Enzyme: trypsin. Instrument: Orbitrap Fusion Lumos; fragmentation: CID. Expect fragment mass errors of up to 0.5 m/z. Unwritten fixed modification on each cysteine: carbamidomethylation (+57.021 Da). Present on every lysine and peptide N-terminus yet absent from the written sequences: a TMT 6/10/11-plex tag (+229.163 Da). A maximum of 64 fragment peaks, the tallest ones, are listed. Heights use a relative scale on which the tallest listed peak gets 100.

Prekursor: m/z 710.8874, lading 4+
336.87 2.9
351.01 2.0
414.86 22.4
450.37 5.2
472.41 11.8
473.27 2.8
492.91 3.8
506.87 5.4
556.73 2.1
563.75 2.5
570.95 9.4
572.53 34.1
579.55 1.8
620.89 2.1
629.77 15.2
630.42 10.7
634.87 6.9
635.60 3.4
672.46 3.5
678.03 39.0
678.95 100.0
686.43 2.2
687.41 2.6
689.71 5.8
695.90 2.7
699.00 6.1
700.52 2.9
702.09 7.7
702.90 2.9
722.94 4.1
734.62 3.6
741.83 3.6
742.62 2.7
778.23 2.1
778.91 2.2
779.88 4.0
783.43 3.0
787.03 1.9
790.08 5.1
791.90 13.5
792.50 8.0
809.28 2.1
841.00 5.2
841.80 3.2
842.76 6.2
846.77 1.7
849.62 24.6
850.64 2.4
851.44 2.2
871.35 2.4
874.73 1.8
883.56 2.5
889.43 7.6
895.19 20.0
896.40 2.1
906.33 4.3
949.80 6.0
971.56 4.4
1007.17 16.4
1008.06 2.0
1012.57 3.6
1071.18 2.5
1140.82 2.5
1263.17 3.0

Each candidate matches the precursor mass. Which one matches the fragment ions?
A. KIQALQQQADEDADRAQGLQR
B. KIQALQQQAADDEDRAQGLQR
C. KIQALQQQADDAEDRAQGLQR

C, namely KIQALQQQADDAEDRAQGLQR. b and y ions matched to peaks: 29 for A, 27 for B and 31 for C.

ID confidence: confident
Peak annotations:
414.86 → b3++ or y7++
472.41 → y8++
570.95 → b6++
572.53 → y10++
629.77 → y11++
687.41 → y12++
700.52 → b2
722.94 → y13++
791.90 → b10++
849.62 → b11++
971.56 → y17++
1007.17 → y18++ or b14++
1012.57 → b5
1071.18 → y19++
1140.82 → b6